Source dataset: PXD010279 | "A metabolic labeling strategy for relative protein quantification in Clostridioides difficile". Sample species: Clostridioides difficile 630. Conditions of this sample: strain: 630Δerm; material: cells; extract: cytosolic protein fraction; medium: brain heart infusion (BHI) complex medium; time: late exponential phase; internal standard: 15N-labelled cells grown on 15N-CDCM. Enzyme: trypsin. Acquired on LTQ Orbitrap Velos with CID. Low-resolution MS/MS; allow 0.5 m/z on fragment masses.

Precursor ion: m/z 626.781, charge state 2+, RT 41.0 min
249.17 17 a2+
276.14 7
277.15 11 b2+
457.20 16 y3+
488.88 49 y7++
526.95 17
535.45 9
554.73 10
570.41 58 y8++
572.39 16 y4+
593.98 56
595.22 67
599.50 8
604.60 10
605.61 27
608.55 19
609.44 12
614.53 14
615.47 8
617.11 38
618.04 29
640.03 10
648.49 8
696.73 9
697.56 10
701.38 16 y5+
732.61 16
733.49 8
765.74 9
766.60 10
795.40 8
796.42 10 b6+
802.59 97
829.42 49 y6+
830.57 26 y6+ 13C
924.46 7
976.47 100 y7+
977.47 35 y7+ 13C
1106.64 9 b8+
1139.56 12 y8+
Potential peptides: {"IYM[Oxidation]QEDFYK": "99%"}
Elemental formula: C58H81N11O18S
Monoisotopic mass: 1251.5482 Da
Backbone bonds with an ion: 7 of 8
Taxon: Clostridioides difficile